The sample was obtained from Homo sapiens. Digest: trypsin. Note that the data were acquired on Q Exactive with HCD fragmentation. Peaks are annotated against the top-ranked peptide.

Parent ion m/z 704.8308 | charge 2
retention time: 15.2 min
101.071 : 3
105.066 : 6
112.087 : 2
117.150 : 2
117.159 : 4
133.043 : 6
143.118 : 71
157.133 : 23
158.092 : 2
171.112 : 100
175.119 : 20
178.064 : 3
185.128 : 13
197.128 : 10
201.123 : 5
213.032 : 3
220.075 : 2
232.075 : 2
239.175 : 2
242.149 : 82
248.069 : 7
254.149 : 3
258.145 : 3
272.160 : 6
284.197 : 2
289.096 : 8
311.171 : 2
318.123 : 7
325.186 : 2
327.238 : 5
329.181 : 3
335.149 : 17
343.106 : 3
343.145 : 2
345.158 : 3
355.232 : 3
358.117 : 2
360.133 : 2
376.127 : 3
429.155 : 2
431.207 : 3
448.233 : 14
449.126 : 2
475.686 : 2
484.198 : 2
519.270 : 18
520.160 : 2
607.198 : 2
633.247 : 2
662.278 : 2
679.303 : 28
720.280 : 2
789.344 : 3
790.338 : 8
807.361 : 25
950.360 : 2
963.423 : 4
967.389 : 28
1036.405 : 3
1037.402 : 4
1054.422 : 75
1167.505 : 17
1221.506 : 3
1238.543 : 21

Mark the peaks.
171.11 -> b2+ | 242.15 -> b3+ | 1054.42 -> y8+ | 143.12 -> a2+ | 679.30 -> y5+ | 967.39 -> y7+ | 807.36 -> y6+ | 157.13 -> int. AL-CO | 1238.54 -> y10+ | 175.12 -> y1+ | 519.27 -> y4+ | 335.15 -> y2+ | 1167.51 -> y9+ | 448.23 -> y3+ | 185.13 -> int. AL | 790.34 -> y6-NH3+ | 289.10 -> int. C(cam)Q | 248.07 -> int. SC(cam) | 318.12 -> y2-NH3+ | 133.04 -> imm(C(cam)) | 272.16 -> int. ALS | 327.24 -> a4+ | 201.12 -> int. LS | 1037.40 -> y8-NH3+ | 254.15 -> int. ALS-H2O | 101.07 -> imm(Q) | 355.23 -> b4+ | 1036.41 -> y8-H2O+ | 431.21 -> y3-NH3+ | 376.13 -> int. SC(cam)Q | 345.16 -> int. C(cam)AL | 1221.51 -> y10-NH3+ | 950.36 -> y7-NH3+ | 220.08 -> int. SC(cam)-CO | 360.13 -> int. QC(cam)A | 662.28 -> y5-NH3+ | 449.13 -> int. C(cam)QC(cam) | 484.20 -> y7++ | 158.09 -> y1-NH3+ | 475.69 -> y7-NH3++ | 284.20 -> int. VAL | 112.09 -> imm(R-NH3) | 358.12 -> int. SC(cam)Q-H2O | 232.08 -> int. C(cam)A | 520.16 -> int. C(cam)QC(cam)A

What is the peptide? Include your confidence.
{"AVALSC(cam)QC(cam)ALC(cam)R": "99%"}

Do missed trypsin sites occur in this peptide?
No, none.